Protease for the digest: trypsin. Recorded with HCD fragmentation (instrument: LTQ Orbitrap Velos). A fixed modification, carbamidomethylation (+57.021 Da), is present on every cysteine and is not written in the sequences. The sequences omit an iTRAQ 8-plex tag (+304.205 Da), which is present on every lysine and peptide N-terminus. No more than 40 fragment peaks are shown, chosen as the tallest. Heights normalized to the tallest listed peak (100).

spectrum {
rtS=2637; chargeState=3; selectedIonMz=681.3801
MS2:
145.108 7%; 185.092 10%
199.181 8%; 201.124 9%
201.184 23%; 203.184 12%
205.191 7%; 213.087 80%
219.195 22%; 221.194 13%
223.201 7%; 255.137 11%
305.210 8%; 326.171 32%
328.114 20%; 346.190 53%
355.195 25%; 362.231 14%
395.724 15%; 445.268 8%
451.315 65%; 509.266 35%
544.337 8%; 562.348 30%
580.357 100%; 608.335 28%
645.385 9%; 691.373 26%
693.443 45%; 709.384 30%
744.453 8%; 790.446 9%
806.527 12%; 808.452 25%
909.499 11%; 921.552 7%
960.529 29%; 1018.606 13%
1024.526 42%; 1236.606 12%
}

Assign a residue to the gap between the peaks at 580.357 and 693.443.
The gap equals 113.086 and corresponds to leucine or isoleucine (L/I), which has a residue mass of 113.084.

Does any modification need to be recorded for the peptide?
Yes, the peptide is modified: oxidation on M2.

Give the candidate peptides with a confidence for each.
1) GM(+15.99)VTVTDPDLIEK (99%)

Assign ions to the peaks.
mz,ion
451.315,y1
580.357,y2
693.443,y3
806.527,y4
921.552,y5
1018.606,y6
362.231,b1
509.266,b2
608.335,b3
709.384,b4
808.452,b5
909.499,b6
1024.526,b7
1236.606,b9
562.348,y2-H2O
445.268,b2-CH4SO
544.337,b3-CH4SO
645.385,b4-CH4SO
691.373,b4-H2O
744.453,b5-CH4SO
790.446,b5-H2O
960.529,b7-CH4SO
185.092,internal-DP-CO
201.124,internal-VT
213.087,internal-DP
326.171,internal-PDL
328.114,internal-DPD
305.210,whole tag

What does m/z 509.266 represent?
m/z 509.266 is labelled b2, which refers to the first 2 residues (GM), charge 1+.